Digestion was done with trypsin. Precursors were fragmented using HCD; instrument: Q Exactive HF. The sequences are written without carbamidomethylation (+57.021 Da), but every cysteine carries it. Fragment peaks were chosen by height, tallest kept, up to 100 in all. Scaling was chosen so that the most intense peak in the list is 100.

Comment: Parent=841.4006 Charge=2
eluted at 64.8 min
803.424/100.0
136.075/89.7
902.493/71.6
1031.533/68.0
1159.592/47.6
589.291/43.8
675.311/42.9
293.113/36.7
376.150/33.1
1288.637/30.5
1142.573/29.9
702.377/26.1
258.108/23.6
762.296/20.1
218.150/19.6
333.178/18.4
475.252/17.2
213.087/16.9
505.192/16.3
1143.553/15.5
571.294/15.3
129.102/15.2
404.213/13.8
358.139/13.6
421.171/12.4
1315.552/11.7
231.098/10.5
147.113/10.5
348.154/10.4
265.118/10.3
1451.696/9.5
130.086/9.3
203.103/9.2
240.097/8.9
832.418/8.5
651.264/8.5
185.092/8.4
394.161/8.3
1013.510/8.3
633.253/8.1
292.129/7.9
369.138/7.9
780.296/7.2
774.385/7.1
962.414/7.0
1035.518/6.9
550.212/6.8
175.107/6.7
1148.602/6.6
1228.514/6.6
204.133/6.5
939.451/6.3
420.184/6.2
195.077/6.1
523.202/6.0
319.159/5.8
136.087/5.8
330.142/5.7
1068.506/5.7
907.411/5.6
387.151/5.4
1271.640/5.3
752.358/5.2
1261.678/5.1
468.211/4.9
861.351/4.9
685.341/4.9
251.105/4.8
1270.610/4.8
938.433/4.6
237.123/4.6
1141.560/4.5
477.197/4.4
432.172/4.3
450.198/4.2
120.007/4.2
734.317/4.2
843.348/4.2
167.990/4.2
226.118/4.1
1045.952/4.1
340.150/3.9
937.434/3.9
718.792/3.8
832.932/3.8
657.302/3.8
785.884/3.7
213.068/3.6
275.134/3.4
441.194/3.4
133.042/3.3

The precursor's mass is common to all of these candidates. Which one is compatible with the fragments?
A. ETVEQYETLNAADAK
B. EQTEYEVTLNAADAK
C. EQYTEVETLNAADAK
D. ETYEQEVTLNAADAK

D
In terms of matched b and y ions, the counts are 10 for A, 13 for B, 12 for C and 18 for D.

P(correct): 99%
Interpreted peaks:
147.11	y1
218.15	y2
333.18	y3
404.21	y4
475.25	y5
589.29	y6
702.38	y7
803.42	y8
902.49	y9
1031.53	y10
1159.59	y11
1288.64	y12
1451.70	y13
231.10	b2
394.16	b3
523.20	b4
651.26	b5
780.30	b6
129.10	y1-H2O
130.09	y1-NH3
1142.57	y11-NH3
213.09	b2-H2O
376.15	b3-H2O
505.19	b4-H2O
633.25	b5-H2O
762.30	b6-H2O
962.41	b8-H2O
203.10	a2
237.12	TY-CO internal
240.10	EQ-H2O internal
258.11	EQ internal
265.12	TY internal
293.11	YE internal
369.14	EQE-H2O internal
387.15	EQE internal
421.17	YEQ internal
550.21	YEQE internal
136.08	immonium Y